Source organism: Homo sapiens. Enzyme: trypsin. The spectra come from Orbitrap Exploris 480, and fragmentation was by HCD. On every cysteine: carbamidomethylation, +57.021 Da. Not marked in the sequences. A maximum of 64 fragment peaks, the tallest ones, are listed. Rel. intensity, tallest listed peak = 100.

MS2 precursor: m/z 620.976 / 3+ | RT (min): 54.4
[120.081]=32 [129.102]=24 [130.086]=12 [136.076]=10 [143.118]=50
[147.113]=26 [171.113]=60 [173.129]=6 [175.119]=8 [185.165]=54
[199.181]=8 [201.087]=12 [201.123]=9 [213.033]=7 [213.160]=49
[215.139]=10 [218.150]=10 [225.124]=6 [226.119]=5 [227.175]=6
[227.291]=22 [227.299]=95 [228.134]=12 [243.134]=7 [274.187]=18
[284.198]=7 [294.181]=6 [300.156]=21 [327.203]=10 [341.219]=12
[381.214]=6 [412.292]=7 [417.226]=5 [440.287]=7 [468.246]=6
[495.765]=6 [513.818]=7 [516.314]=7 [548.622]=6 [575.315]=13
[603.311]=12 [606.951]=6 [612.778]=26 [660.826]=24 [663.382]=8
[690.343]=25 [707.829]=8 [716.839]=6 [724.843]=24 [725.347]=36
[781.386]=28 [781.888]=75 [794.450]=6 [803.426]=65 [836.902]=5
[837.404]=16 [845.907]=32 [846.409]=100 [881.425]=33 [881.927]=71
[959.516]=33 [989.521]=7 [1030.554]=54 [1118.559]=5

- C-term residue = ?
  It is lysine (K).

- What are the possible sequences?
  VAELENSEFRAFSSFK
How sure: firm, 99%

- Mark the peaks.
  171.113: b2+, 143.118: a2+, 725.347: b7-H2O+, 881.425: y15++, 845.907: y14++, 120.081: imm(F), 781.386: y13++, 147.113: y1+, 724.843: y12++, 129.102: y1-H2O+, 300.156: b3+, 130.086: y1-NH3+, 989.521: y8+, 294.181: y2+, 381.214: y3+, 468.246: y4+, 836.902: y14-H2O++, 1118.559: y9+
Likely interfering peptide: VLAGVLDSVDVR (2+), giving 175.119: y1+, 213.160: b2+, 274.187: y2+, 284.198: b3+, 341.219: b4+, 440.287: b5+, 575.315: y5+, 690.343: y6+, 803.426: y7+, 959.516: y9+, 1030.554: y10+